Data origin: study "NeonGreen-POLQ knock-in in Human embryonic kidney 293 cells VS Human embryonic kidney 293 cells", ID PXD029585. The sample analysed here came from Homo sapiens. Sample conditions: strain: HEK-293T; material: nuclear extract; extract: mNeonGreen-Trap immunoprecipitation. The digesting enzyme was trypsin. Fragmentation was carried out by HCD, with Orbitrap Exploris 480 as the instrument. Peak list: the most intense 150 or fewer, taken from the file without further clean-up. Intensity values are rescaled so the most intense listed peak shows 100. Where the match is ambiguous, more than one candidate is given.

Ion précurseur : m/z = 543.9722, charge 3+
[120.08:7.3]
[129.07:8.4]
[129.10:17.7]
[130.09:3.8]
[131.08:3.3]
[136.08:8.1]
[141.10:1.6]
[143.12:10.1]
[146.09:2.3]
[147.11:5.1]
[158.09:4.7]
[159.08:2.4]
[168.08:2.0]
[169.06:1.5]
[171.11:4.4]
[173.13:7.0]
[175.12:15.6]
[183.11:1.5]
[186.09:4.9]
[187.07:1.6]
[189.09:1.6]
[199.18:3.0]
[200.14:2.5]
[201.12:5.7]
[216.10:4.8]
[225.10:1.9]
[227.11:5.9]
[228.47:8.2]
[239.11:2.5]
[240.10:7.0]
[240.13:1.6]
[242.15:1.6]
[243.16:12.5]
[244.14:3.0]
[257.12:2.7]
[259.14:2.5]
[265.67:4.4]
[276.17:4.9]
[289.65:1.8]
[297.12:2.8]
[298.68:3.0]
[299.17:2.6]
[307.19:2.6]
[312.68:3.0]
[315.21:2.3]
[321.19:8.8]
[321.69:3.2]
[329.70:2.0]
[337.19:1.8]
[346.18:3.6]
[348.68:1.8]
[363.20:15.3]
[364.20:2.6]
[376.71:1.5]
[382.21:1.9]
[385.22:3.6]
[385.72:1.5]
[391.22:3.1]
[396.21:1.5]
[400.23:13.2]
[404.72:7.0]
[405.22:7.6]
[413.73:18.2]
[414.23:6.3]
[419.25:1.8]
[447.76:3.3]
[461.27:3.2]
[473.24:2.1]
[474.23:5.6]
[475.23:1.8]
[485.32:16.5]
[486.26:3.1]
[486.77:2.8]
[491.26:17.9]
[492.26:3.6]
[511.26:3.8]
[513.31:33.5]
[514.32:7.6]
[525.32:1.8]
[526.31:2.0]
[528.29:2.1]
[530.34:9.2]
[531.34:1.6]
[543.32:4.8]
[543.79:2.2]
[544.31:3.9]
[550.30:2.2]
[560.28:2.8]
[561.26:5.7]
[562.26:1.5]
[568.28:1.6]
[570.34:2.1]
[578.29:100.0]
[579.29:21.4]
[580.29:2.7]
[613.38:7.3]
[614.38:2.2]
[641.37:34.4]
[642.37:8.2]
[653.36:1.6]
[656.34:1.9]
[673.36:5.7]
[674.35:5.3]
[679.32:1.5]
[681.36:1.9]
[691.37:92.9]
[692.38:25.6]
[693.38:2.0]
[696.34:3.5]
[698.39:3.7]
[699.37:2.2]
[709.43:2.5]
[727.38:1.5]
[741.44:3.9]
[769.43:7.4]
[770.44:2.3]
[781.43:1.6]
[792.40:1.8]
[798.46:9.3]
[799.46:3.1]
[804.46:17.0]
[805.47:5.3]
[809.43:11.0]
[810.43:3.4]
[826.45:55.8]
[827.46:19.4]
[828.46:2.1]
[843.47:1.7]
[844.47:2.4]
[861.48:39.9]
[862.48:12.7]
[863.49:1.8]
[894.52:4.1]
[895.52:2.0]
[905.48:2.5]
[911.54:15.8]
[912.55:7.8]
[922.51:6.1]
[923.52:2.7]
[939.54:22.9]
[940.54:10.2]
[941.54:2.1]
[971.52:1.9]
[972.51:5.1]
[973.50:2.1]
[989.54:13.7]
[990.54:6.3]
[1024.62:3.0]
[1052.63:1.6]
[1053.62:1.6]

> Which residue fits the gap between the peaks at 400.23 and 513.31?
For a gap of 113.08, the match is leucine or isoleucine (L/I), with residue mass 113.08.

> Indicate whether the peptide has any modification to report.
No, there is none to report.

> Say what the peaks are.
internal GI-28 = 143.12 | y1-17 = 158.09 | internal GI = 171.11 | internal LS-28 = 173.13 | y1 = 175.12 | internal LS-18 = 183.11 | internal QG = 186.09 | internal ST = 189.09 | internal LS = 201.12 | internal SQ = 216.10 | b2-17 = 227.11 | internal IQ = 242.15 | b2 = 244.14 | internal QQ = 257.12 | y2-17 = 259.14 | y2 = 276.17 | y5^2 = 289.65 | internal GIQ = 299.17 | b6-17^2 = 312.68 | b6^2 = 321.19 | b6^2+i = 321.69 | y6-18^2 = 337.19 | y3 = 363.20 | y3+i = 364.20 | b7-17^2 = 376.71 | b7^2 = 385.22 | b7^2+i = 385.72 | b4 = 400.23 | b8-18^2 = 404.72 | b8-17^2 = 405.22 | b8^2 = 413.73 | b8^2+i = 414.23 | b9-18^2 = 461.27 | y4-18 = 473.24 | y4-17 = 474.23 | y4-17+i = 475.23 | a5 = 485.32 | y9-18^2 = 486.26 | y9-18^2+i = 486.77 | y4 = 491.26 | y4+i = 492.26 | b5 = 513.31 | b5+i = 514.32 | y10-18^2 = 550.30 | y5-18 = 560.28 | y5-17 = 561.26 | y5-17+i = 562.26 | y5 = 578.29 | y5+i = 579.29 | a6 = 613.38 | a6+i = 614.38 | b6 = 641.37 | b6+i = 642.37 | y6-18 = 673.36 | y6-17 = 674.35 | y6 = 691.37 | y6+i = 692.38 | y6+2i = 693.38 | a7 = 741.44 | b7 = 769.43 | a8 = 798.46 | a8+i = 799.46 | y7 = 804.46 | y7+i = 805.47 | b8-17 = 809.43 | b8-17+i = 810.43 | b8 = 826.45 | b8+i = 827.46 | b8+2i = 828.46 | y8-18 = 843.47 | y8 = 861.48 | y8+i = 862.48 | y8+2i = 863.49 | a9 = 911.54 | a9+i = 912.55 | b9-17 = 922.51 | b9-17+i = 923.52 | b9 = 939.54 | b9+i = 940.54 | b9+2i = 941.54 | y9-18 = 971.52 | y9-17 = 972.51 | y9 = 989.54 | y9+i = 990.54 | a10 = 1024.62 | b10 = 1052.63 | b10+i = 1053.62

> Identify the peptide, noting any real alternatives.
{"SRVGIQQGLLSQSTR": "confident"}

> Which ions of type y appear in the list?
y1, y2, y3, y4, y5, y6, y7, y8 and y9.

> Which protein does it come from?
Polymerase delta-interacting protein 3 (POLDIP3, Q9BY77), residues 32 to 46.

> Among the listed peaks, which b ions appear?
b2, b4, b5, b6, b7, b8, b9 and b10.